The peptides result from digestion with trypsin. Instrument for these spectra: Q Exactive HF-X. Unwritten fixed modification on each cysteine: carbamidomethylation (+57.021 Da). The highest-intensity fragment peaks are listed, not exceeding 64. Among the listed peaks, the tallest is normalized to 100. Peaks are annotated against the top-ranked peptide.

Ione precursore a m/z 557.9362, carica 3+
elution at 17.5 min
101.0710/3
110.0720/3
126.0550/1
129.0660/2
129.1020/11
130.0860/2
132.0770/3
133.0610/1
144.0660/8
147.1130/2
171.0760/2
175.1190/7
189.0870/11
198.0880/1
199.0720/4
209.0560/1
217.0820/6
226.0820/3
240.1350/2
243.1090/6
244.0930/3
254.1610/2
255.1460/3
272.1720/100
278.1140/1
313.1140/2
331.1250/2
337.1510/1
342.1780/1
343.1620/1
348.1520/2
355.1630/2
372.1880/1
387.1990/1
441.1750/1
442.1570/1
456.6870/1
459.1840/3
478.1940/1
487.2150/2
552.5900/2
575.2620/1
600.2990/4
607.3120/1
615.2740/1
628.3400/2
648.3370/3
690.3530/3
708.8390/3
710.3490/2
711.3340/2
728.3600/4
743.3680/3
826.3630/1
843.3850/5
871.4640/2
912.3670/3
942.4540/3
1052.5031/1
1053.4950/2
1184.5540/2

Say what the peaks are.
175.1190 (y(1)+) | 272.1720 (y(2)+) | 387.1990 (y(3)+) | 628.3400 (y(5)+) | 743.3680 (y(6)+) | 372.1880 (y(6)++) | 871.4640 (y(7)+) | 607.3120 (y(10)++) | 728.3600 (y(12)++) | 217.0820 (b(2)+) | 331.1250 (b(3)+) | 459.1840 (b(4)+) | 254.1610 (y(2)-H2O+) | 255.1460 (y(2)-NH3+) | 199.0720 (b(2)-H2O+) | 313.1140 (b(3)-H2O+) | 441.1750 (b(4)-H2O+) | 442.1570 (b(4)-NH3+) | 189.0870 (a(2)+) | 243.1090 (internal NQ) | 244.0930 (internal DQ) | 342.1780 (internal NQV) | 343.1620 (internal QVD) | 487.2150 (internal DQKD) | 101.0710 (Imm-Q)

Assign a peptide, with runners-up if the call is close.
DTNQVDQKDQLDPR (99%)

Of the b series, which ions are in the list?
b2, b3 and b4.

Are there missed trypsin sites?
Missed cleavage count: 1; located after K8.

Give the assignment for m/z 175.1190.
Assignment for m/z 175.1190: y(1)+, i.e. the last residue (R), charge 1+.